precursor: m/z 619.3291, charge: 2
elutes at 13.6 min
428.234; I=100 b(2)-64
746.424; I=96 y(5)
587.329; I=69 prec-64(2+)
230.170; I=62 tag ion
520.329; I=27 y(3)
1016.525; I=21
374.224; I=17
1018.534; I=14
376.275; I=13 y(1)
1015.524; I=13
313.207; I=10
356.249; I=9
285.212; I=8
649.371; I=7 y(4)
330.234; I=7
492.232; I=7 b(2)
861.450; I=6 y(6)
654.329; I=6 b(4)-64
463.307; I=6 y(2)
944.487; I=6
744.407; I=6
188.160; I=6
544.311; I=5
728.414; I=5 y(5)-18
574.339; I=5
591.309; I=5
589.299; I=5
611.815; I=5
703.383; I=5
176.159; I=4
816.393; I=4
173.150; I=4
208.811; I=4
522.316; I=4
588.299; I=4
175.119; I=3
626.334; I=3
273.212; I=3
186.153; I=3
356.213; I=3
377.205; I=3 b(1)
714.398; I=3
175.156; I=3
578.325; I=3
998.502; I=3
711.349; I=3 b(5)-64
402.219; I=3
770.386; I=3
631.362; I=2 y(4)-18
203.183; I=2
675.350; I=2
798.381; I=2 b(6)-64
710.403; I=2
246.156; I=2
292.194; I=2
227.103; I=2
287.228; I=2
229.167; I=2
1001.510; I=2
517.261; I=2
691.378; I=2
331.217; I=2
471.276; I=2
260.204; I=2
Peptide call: (+229.16)-M(+15.99)DPEGSK(+229.16) (0.99)
Molecular formula: C46[13C]8H90N10[15N]2O18S
Calculated monoisotopic mass: 1236.6426 Da
Precursor error: +0.9 ppm
Cleavages seen: 6 of 6
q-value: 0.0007
From protein: Glyoxalase domain-containing protein 4 (GLOD4, Q9HC38)
Observed mass: 1236.644 Da
Residues the ladder does not order: none

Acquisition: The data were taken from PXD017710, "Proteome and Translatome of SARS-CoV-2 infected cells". Sample source (organism): Homo sapiens. Conditions of this sample: run type: fraction series; material: cells; fraction: 3. The protein sample was treated with trypsin for digestion. Run on Q Exactive HF, fragmented with HCD.